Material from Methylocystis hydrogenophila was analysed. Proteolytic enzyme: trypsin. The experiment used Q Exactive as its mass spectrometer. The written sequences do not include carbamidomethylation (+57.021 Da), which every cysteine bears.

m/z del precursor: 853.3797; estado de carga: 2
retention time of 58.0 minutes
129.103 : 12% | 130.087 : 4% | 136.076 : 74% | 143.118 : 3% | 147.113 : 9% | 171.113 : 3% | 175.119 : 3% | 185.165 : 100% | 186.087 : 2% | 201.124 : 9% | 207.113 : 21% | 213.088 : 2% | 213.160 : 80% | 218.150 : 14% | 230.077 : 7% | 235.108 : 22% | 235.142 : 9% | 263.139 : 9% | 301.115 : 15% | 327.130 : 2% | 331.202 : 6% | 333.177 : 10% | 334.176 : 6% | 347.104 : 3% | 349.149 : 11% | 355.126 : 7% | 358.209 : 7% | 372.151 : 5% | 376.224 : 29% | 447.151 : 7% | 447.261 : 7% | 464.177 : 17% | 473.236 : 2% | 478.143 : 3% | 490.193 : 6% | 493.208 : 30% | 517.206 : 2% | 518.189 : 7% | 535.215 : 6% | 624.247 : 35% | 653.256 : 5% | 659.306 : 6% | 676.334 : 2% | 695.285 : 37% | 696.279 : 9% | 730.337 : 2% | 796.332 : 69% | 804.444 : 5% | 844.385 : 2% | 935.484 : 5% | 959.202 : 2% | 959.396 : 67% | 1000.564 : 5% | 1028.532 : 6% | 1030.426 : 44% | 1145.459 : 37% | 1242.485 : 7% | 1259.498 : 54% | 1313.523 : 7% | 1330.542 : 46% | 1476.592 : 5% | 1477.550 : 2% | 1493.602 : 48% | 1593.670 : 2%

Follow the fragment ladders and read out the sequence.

The precursor, m/z 853.3797 with charge state 2+, has neutral mass 1704.745 Da.

From the C-terminus, the y series, with water plus one proton (19.018) as its origin:
y1 147.113: +128.095 = K
y2 218.150: +71.037 = A
y3 333.177: +115.027 = D
y4 493.208: +160.031 = C(+57.02)
y5 624.247: +131.039 = M
y6 695.285: +71.038 = A
y ion 1145.459: +450.174 = a stretch of undetermined residues
y ion 1259.498: +114.039 = N
y ion 1330.542: +71.044 = A
y ion 1493.602: +163.060 = Y
Remainder from the last y ion to MH+: 212.15 = tentatively L/I + V, order unknown

b ladder from the N-terminus, baseline proton = 1.007:
b2 213.160: +212.153 = tentatively L/I + V, order unknown
b3 376.224: +163.064 = Y
b4 447.261: +71.037 = A

From these steps alone: <212.153>YAN<450.174>AMCDAK.

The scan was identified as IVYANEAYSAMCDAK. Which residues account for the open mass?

212.153: IV, 212.152 by calculation
450.174: EAYS, 450.175 by calculation
Its calculated mass is 1704.749 Da, and the precursor gives 1704.745.

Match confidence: near certain, 99%
Annotated peaks: 147.11 = y(1) | 218.15 = y(2) | 333.18 = y(3) | 493.21 = y(4) | 624.25 = y(5) | 695.29 = y(6) | 1145.46 = y(10) | 1259.50 = y(11) | 1330.54 = y(12) | 1493.60 = y(13) | 213.16 = b(2) | 376.22 = b(3) | 447.26 = b(4) | 129.10 = y(1)-H2O | 130.09 = y(1)-NH3 | 201.12 = y(2)-NH3 | 1242.49 = y(11)-NH3 | 1313.52 = y(12)-NH3 | 358.21 = b(3)-H2O | 185.17 = a(2) | 844.39 = p-H2O²⁺ | 186.09 = int(AN) | 207.11 = int(YA-CO) | 235.11 = int(YA) | 235.14 = int(VY-CO) | 263.14 = int(VY) | 334.18 = int(VYA) | 347.10 = int(CDA) | 349.15 = int(YAN) | 478.14 = int(AMCD) | 136.08 = imm Y